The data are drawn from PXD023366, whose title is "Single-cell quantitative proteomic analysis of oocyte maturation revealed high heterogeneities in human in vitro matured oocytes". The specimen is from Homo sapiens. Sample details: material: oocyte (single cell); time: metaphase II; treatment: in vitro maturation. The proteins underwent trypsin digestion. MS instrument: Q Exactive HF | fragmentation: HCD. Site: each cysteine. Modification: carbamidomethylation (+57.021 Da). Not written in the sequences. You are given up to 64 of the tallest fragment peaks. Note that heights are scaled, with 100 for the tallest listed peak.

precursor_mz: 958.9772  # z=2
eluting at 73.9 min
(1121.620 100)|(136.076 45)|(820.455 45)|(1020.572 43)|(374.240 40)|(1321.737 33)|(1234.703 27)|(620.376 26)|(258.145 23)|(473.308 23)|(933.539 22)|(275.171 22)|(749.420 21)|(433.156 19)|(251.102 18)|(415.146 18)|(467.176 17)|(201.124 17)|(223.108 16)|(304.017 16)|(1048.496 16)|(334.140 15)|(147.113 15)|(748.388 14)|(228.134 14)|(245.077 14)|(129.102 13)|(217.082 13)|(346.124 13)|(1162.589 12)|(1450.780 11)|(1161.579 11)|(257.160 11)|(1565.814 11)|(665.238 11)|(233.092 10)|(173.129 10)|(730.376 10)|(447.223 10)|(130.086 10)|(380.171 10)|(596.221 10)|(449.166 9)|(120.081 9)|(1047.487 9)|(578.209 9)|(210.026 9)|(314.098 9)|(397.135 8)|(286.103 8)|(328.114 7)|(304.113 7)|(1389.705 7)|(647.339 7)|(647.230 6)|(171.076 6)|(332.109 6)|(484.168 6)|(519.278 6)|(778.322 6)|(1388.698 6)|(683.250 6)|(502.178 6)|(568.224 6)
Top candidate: YSTDESITSLAEFVVQK
Estimated confidence: very strong, 99%
Elemental formula: C85H133N19O31; Theoretical neutral mass: 1915.9415 Da; Error: -0.9 ppm; Share of listed intensity explained: 82%; Backbone bonds with an ion: 15 of 16; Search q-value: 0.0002; Protein: DnaJ homolog subfamily C member 13 (DNAJC13, O75165); Neutral mass: 1915.940 Da; Order taken from the database: Y1-S2
Explained peaks:
m/z 120.081: imm. F
m/z 129.102: y1-H2O+
m/z 130.086: y1-NH3+
m/z 136.076: imm. Y
m/z 147.113: y1+
m/z 173.129: SI-CO internal
m/z 201.124: SI internal
m/z 217.082: TD internal
m/z 223.108: a2+
m/z 228.134: VQ internal
m/z 233.092: b2-H2O+
m/z 245.077: DE internal
m/z 251.102: b2+
m/z 257.160: y2-H2O+
m/z 258.145: y2-NH3+
m/z 275.171: y2+
m/z 286.103: STD-H2O internal
m/z 304.113: STD internal
m/z 314.098: DES-H2O internal
m/z 328.114: TDE-H2O internal
m/z 332.109: DES internal
m/z 334.140: b3-H2O+
m/z 346.124: TDE internal
m/z 374.240: y3+
m/z 433.156: STDE internal
m/z 447.223: AEFV internal
m/z 449.166: b4-H2O+
m/z 467.176: b4+
m/z 473.308: y4+
m/z 568.224: a5+
m/z 578.209: b5-H2O+
m/z 596.221: b5+
m/z 620.376: y5+
m/z 665.238: b6-H2O+
m/z 683.250: b6+
m/z 749.420: y6+
m/z 778.322: b7-H2O+
m/z 820.455: y7+
m/z 933.539: y8+
m/z 1020.572: y9+
m/z 1121.620: y10+
m/z 1234.703: y11+
m/z 1321.737: y12+
m/z 1450.780: y13+
m/z 1565.814: y14+